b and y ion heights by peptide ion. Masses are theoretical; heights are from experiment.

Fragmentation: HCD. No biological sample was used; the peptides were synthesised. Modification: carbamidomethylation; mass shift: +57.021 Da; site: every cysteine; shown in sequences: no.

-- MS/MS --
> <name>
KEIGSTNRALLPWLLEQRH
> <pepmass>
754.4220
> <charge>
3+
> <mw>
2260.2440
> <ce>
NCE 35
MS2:
156.077; 61 y1
258.145; 21 b2
285.143; 5 y4^2+
312.178; 8 y2
341.685; 3 y5^2+
371.229; 16 b3
398.227; 5 y6^2+
440.236; 50 y3
443.741; 6 b8^2+
479.259; 16 b9^2+
491.267; 5 y7^2+
535.801; 24 b10^2+
539.793; 21 y8^2+
569.279; 30 y4
592.343; 20 b11^2+
640.870; 12 b12^2+
682.363; 62 y5
733.909; 6 b13^2+
766.446; 5 y12^2+
790.451; 4 b14^2+
795.447; 57 y6
823.468; 3 y13^2+
873.992; 5 y14^2+
917.508; 10 y15^2+
946.018; 73 y16^2+
957.511; 6 b9
975.544; 3 b17^2+
981.526; 35 y7
1002.560; 100 y17^2+
1067.082; 66 y18^2+
1070.595; 17 b10
1078.579; 76 y8
1183.679; 24 b11
1191.663; 8 y9
1304.747; 4 y10
1375.784; 3 y11

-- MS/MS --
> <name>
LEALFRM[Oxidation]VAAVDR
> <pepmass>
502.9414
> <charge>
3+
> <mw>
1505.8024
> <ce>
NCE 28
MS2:
175.119; 6 y1
243.134; 22 b2
266.148; 1 y5^2+
290.146; 1 y2
314.171; 7 b3
389.214; 2 y3
427.255; 1 b4
439.234; 2 b7^2+
460.251; 7 y4
467.250; 2 y8^2+
488.768; 1 b8^2+
531.289; 6 y5
540.785; 13 y9^2+
597.327; 14 y10^2+
630.357; 1 y6
632.845; 100 y11^2+
697.366; 36 y12^2+
777.392; 1 y7
877.460; 1 b7
976.528; 1 b8

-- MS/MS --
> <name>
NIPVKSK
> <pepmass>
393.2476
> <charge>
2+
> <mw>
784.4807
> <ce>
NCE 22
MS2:
228.134; 25 b2
279.684; 12 y5^2+
336.226; 1 y6^2+
362.240; 2 y3
461.308; 1 y4
558.361; 100 y5